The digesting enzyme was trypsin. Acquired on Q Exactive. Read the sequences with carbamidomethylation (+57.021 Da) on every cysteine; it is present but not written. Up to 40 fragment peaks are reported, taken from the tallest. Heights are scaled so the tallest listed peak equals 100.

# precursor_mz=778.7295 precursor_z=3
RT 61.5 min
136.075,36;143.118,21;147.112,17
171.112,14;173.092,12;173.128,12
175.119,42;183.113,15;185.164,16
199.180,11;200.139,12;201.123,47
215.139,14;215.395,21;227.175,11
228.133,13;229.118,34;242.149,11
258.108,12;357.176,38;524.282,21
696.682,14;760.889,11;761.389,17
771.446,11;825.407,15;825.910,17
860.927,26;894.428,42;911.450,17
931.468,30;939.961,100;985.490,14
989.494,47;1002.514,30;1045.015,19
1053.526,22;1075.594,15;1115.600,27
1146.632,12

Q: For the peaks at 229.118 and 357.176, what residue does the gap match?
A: Gap: 128.058 | Match: glutamine (Q) | Residue mass: 128.059

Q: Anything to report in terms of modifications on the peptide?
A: No, nothing to report.

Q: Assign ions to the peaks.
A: y1 175.12; y4 524.28; y8 894.43; y13(2+) 760.89; y14(2+) 825.41; y15(2+) 860.93; y16(2+) 911.45; y17(2+) 939.96; y18(2+) 989.49; y19(2+) 1053.53; b2 229.12; b3 357.18; y19-NH3(2+) 1045.02; a2 201.12; internal TA 173.09; internal IL-CO 199.18; internal QV-CO 200.14; internal IL 227.18; internal QV 228.13; internal EQ 258.11; imm. Y 136.08; y13(2+) M+1 761.39; y14(2+) M+1 825.91

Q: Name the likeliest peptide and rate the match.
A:
1) VEQVGTAEEILRDPASDYVSR [almost certain]

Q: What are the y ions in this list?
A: y1, y4, y8, y13, y14, y15, y16, y17, y18 and y19.